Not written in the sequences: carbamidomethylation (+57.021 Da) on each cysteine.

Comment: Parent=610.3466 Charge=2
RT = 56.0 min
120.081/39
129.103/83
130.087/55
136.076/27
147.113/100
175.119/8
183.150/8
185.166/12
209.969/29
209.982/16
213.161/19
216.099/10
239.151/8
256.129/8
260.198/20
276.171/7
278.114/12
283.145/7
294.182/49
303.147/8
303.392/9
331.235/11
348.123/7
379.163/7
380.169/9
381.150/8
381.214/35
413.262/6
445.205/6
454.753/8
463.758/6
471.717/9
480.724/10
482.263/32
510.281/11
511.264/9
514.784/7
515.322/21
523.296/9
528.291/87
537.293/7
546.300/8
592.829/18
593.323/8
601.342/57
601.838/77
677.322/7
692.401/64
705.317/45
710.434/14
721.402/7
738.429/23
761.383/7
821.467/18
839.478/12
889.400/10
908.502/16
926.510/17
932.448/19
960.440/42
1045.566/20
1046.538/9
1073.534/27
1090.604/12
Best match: QKRDPITSFK (99%)
Theoretical neutral mass: 1218.6721 Da
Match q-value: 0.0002
Protein match: Pyruvate dehydrogenase E1 component subunit alpha (Pdha1, Q7KVX1)
Protein positions: 359-368
Observed mass: 1218.679 Da
Stretches of unproven order: Q1-R3, P5-I6
Matched peaks: y1 147.11 | y2 294.18 | y3 381.21 | y4 482.26 | y6 692.40 | b3 413.26 | b4 528.29 | b6 738.43 | b7 839.48 | b8 926.51 | b8²⁺ 463.76 | b9²⁺ 537.29 | y1-H2O 129.10 | y1-NH3 130.09 | y2-H2O 276.17 | b2-H2O 239.15 | b4-H2O 510.28 | b4-NH3 511.26 | b6-NH3 721.40 | b7-H2O 821.47 | b8-H2O 908.50 | b8-H2O²⁺ 454.75 | a6 710.43 | prec-H2O²⁺ 601.34 | prec-NH3²⁺ 601.84 | F immonium 120.08
Probably mixed in: YRCPQPSALK, charge 2, m/z 610.32; its peaks: y2 260.20 | y3 331.24 | y5 515.32 | b5 705.32 | b7 889.40 | b8 960.44

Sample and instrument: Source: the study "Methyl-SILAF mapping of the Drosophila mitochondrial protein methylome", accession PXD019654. Taxonomy: Drosophila melanogaster. Digest: trypsin. Dissociation method: HCD.